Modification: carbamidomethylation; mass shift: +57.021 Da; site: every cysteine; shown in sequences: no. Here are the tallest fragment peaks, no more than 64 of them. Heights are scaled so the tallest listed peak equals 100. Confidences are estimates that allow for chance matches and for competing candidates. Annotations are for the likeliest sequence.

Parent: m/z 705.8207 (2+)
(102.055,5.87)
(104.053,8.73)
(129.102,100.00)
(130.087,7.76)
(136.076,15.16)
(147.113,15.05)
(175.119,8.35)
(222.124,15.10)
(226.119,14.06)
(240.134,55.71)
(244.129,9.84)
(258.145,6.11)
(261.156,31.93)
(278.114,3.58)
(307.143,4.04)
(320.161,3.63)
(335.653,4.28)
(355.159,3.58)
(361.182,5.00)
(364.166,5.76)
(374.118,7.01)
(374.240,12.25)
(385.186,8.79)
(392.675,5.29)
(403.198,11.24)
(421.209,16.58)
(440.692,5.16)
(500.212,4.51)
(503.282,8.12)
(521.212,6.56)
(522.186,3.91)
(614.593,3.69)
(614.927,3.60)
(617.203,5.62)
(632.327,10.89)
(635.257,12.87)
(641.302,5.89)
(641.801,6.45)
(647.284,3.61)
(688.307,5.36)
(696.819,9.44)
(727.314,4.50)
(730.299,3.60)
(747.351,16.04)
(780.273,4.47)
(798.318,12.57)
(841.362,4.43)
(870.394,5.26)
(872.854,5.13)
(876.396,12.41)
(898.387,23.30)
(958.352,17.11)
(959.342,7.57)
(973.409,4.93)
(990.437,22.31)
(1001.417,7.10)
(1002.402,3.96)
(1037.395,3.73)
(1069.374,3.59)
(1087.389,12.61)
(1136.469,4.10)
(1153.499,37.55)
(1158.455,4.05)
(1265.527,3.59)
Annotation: y1+ +K at 147.11 | y2+ +N at 261.16 | y3+ +L at 374.24 | y4+ +E at 503.28 | y5+ +E at 632.33 | y6+ +D at 747.35 | y7+ +E at 876.40 | y8+ +N at 990.44 | y9+ +Y at 1153.50 | y10++ +K at 641.30 | b2+ +EK at 258.15 | b3+ +Y at 421.21 | y1-H2O+ at 129.10 | y1-NH3+ at 130.09 | y2-NH3+ at 244.13 | y8-NH3+ at 973.41 | y9-NH3+ at 1136.47 | b2-H2O+ at 240.13 | b3-H2O+ at 403.20 | a1+ at 102.06 | parent-H2O++ at 696.82 | int. YN at 278.11 | int. EDE at 374.12 | int. YNED at 522.19 | Imm-Y at 136.08 | y10++ iso1 at 641.80
Putative peptide: EKYNEDEELNK (0.99)
Matched intensity: 62% | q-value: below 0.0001 | Source protein: Histidine kinase/HSP90-like ATPase domain-containing protein (DPMN_094843, A0A9D4L5F0) | Residues: 272-282 | Measured neutral mass: 1409.627 Da | Order taken from the database: none

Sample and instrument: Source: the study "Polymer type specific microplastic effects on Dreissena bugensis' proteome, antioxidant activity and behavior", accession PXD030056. Organism(s): Dreissena rostriformis bugensis. Experimental condition: material: digestive gland. Digest: trypsin. Recorded on Q Exactive HF-X.